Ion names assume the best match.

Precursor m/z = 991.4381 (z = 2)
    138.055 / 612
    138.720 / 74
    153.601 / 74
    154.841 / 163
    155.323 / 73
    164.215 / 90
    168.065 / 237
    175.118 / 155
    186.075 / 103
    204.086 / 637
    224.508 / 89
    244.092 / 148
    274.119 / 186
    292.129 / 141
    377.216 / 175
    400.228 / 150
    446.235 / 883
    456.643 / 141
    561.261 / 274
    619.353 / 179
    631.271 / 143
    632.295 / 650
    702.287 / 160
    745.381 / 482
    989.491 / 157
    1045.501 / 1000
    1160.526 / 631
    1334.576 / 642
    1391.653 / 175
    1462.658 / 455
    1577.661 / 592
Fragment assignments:
| m/z | ion |
|---|---|
| 175.118 | y_1 |
| 244.092 | internal DQ |
| 274.119 | b_3-18 |
| 292.129 | b_3 |
| 446.235 | y_4 |
| 561.261 | y_5 |
| 631.271 | b_6-17 |
| 632.295 | y_6 |
| 745.381 | y_7 |
| 1045.501 | y_10 |
| 1160.526 | y_11 |
| 1334.576 | y_12 |
| 1577.661 | y_14 |
Best candidate: FSGLDQC[+71.0371]DGGWLADGS[+27.9949]VR
Assignment confidence: 0.85
Other candidates: none in contention
PTMs: propionamide on C7 and formylation on S16 | Theoretical neutral mass: 1980.8636 Da | Precursor mass error: -1.0 ppm | Matched intensity: 61% | Bonds covered: 10 of 17 | Protein: Hyaluronan and proteoglycan link protein 2 (HAPLN2, Q9GZV7) | Taxon: Homo sapiens | Precursor neutral mass: 1980.862 Da | Stretches of unproven order: F1-G3, D5-Q6, G9-W11, G15-V17

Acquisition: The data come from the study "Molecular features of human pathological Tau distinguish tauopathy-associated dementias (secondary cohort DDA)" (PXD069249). Species of origin: Homo sapiens. Cleavage enzyme: trypsin. MS/MS on Q Exactive HF, fragmentation by HCD.